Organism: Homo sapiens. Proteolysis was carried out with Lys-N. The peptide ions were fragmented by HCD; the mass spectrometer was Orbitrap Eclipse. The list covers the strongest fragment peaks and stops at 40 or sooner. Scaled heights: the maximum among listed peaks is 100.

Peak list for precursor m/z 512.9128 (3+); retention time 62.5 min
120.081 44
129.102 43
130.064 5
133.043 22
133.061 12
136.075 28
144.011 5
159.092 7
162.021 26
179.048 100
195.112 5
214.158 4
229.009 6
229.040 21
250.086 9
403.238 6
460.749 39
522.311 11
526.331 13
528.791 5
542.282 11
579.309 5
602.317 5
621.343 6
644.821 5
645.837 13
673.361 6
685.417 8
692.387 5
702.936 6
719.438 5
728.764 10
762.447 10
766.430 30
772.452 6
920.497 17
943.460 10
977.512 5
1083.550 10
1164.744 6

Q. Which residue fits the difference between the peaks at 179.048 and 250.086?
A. The gap is 71.038, which matches alanine (A), residue mass 71.037.

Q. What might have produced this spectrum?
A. KGHQLQLDYFGAC(cam)
Certainty: near certain, 99%

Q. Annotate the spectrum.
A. y(1) 179.05, Imm-F 120.08, b(8)++ 460.75, Imm-Y 136.08, Imm-C(cam) 133.04, b(8) 920.50, b(9)++ 542.28, b(9) 1083.55, y(2) 250.09, b(7)++ 403.24, b(6) 692.39